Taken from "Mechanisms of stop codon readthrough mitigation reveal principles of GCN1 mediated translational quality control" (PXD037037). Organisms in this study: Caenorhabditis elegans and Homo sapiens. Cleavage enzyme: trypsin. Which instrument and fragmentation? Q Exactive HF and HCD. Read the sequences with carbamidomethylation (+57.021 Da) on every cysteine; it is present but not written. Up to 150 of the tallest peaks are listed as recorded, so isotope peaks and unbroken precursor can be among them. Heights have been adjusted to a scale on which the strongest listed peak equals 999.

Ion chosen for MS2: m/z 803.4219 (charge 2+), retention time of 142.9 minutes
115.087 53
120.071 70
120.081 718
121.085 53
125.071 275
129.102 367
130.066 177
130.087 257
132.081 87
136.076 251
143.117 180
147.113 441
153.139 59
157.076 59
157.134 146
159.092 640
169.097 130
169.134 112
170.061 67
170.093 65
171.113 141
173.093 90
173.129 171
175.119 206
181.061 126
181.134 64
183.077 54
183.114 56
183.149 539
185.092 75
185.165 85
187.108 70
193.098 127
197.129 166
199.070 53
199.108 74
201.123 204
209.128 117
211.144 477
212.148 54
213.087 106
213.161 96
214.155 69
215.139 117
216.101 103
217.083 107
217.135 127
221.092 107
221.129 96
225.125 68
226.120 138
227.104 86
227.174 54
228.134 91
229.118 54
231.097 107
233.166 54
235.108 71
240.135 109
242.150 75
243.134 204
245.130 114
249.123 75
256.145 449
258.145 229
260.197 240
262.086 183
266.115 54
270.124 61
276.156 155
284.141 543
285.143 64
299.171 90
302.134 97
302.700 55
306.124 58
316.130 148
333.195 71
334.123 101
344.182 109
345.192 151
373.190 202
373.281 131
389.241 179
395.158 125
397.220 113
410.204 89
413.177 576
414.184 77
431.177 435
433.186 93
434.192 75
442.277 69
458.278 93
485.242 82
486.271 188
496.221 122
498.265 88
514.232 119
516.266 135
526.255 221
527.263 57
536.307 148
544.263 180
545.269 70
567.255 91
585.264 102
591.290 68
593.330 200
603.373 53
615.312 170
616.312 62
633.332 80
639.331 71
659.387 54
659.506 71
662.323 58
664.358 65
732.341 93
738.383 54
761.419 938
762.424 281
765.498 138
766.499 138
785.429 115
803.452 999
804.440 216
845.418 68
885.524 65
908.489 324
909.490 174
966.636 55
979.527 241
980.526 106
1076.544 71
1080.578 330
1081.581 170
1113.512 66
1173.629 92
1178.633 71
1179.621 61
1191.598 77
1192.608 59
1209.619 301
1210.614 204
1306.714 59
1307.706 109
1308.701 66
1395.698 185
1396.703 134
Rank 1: LPWETAFPAGFLEK
Certainty: near certain, 99%
Alternative assignments: none
Molecular formula: C79H112N16O20
Error: +3.3 ppm
Explained intensity: 40%
Bonds covered: 11 of 13
Protein match: Galectin (lec-4, Q9GNP5)
Observed mass: 1604.829 Da
Explained peaks:
m/z 120.081: imm. F
m/z 121.085: imm. F isotope
m/z 129.102: y(1)-H2O
m/z 130.087: y(1)-NH3
m/z 147.113: y(1)
m/z 159.092: imm. W
m/z 183.149: a(2)
m/z 211.144: b(2)
m/z 212.148: b(2) isotope
m/z 226.120: int PAG
m/z 258.145: y(2)-H2O
m/z 276.156: y(2)
m/z 302.134: int ETA
m/z 373.190: int FPAG
m/z 389.241: y(3)
m/z 397.220: b(3)
m/z 486.271: int PAGFL
m/z 514.232: int PWET
m/z 536.307: y(4)
m/z 585.264: int PWETA
m/z 593.330: y(5)
m/z 615.312: int PAGFLE
m/z 616.312: int PAGFLE isotope
m/z 732.341: int PWETAF
m/z 761.419: y(7)
m/z 762.424: y(7) isotope
m/z 845.418: b(7)
m/z 908.489: y(8)
m/z 909.490: y(8) isotope
m/z 979.527: y(9)
m/z 980.526: y(9) isotope
m/z 1080.578: y(10)
m/z 1081.581: y(10) isotope
m/z 1191.598: y(11)-H2O
m/z 1192.608: y(11)-H2O isotope
m/z 1209.619: y(11)
m/z 1210.614: y(11) isotope
m/z 1395.698: y(12)
m/z 1396.703: y(12) isotope